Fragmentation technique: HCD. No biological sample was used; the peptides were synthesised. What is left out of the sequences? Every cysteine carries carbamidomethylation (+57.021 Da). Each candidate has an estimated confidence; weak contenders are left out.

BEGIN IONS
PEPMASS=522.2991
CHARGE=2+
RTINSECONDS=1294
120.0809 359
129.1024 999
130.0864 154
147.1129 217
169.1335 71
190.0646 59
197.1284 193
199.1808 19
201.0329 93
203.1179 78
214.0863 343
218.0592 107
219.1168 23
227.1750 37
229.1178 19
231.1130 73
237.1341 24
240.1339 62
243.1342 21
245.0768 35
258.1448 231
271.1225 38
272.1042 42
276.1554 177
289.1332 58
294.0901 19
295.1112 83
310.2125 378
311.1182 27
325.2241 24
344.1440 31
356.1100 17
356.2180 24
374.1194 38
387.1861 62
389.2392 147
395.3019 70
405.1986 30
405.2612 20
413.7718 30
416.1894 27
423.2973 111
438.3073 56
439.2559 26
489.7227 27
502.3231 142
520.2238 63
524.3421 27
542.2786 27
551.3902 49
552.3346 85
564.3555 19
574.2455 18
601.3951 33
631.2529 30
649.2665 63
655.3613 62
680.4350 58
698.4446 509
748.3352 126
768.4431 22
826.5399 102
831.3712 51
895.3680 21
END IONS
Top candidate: GCKPVLLEK (99%)
Modified residues: only the fixed ones; Elemental formula: C46H82N12O13S; Cleavages seen: 7 of 8; Order not fixed by the main ion series: G1-C2
Annotation:
y(1)-H2O+: 129.1024
y(1)-NH3+: 130.0864
y(1)+: 147.1129
a(2)+: 190.0646
b(2)+: 218.0592
y(2)-H2O+: 258.1448
y(2)+: 276.1554
internal PVL: 310.2125
internal KPV: 325.2241
internal LLE: 356.2180
y(3)+: 389.2392
y(7)-NH3++: 405.2612
y(7)++: 413.7718
internal PVLL: 423.2973
internal KPVL: 438.3073
y(4)+: 502.3231
b(5)+: 542.2786
y(5)+: 601.3951
b(6)+: 655.3613
y(6)-H2O+: 680.4350
y(6)+: 698.4446
b(7)+: 768.4431
y(7)+: 826.5399